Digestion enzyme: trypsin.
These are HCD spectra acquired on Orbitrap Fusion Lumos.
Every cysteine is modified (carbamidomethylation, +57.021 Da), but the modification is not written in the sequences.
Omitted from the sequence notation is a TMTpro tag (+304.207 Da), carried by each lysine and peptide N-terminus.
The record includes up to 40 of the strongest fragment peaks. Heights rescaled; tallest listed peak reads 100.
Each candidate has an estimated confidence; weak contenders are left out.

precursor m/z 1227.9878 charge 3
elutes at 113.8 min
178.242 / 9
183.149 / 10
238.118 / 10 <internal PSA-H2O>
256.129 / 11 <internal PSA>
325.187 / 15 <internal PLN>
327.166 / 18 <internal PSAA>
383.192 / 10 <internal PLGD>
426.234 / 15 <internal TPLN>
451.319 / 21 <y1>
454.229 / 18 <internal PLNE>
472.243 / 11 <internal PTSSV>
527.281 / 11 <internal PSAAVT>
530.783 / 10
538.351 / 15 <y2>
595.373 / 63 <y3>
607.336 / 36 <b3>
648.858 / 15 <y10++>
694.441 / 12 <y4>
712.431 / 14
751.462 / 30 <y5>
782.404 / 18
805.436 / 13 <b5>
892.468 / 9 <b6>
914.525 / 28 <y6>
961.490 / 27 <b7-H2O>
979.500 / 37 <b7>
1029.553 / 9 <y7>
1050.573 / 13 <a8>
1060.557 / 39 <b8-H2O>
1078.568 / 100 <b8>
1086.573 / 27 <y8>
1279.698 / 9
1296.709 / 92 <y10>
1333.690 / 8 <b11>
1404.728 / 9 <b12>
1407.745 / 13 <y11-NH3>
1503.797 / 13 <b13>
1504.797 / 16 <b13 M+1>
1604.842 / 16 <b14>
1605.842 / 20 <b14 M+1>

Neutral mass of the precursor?
Using (m/z − 1.00728) × 3, the mass is 3680.942 Da.

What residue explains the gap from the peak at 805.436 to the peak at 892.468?
Peak-to-peak difference 87.032; matches serine (S), residue mass 87.032.

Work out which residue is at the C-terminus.
Lysine, K.

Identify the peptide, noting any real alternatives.
1. SNTPTSSVPSAAVTPLNESLQPLGDYGVGSK - confident

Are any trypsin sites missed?
None present.

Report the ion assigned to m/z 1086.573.
The identity of the m/z 1086.573 peak is y8: the last 8 residues (GDYGVGSK), charge 1+.